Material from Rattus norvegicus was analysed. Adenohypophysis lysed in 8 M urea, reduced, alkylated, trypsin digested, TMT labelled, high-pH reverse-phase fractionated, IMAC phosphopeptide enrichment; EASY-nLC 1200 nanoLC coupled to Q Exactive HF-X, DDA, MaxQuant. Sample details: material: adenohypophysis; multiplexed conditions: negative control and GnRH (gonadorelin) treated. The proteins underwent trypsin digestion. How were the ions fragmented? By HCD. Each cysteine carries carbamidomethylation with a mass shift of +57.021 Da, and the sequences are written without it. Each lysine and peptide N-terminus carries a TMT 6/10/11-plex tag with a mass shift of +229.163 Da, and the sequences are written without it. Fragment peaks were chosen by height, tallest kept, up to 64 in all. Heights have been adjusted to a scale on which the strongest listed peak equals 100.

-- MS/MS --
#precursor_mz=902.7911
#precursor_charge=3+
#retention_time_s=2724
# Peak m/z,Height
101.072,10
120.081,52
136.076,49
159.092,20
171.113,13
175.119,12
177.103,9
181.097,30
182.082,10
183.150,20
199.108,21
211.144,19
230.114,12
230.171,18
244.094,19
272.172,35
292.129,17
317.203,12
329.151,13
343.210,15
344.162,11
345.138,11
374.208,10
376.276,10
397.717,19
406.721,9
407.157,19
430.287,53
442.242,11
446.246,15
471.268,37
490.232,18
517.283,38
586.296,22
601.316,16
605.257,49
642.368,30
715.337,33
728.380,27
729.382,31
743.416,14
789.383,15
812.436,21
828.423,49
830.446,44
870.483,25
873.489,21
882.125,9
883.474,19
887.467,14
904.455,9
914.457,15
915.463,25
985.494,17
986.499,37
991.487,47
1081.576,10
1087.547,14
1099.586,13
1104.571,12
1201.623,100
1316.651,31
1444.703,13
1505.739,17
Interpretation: SIPDTSAPTYQDPLYLEDQAPR
ID confidence: 0.99
Mods: only the fixed ones | Calculated monoisotopic mass: 2705.3387 Da | Mass error: +4.7 ppm | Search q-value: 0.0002 | Protein match: Receptor expression-enhancing protein 4 (Reep4, Q4QQW1) | Precursor neutral mass: 2705.351 Da
Explained peaks:
1201.62  y10
430.29  b2
136.08  immonium Y
828.42  y7
605.26  internal-PTYQD
991.49  y8
830.45  b6
471.27  y4
272.17  y2
715.34  y6
1316.65  y11
642.37  b4
181.10  internal-PT-H2O
586.30  y5
812.44  b6-H2O
199.11  internal-PT
183.15  internal-IP-CO
211.14  internal-IP
407.16  internal-YQD
244.09  internal-QD
883.47  b7-H2O
230.17  whole tag
490.23  internal-PTYQ
1505.74  b12
292.13  internal-YQ
601.32  y10^2
343.21  y3
1087.55  y9-NH3
743.42  b5
1099.59  b9
1444.70  y12
171.11  internal-PT-CO
317.20  b1
175.12  y1
1104.57  y9
101.07  immonium Q
374.21  internal-PLY
1081.58  b9-H2O
Apparently also in the isolation window: SEAPNWATQDSGFY, 2+, precursor 901.42. Ions: y1 182.08, y2 329.15, b2 446.25, b3 517.28, b5 728.38, b6 914.46, b7 985.49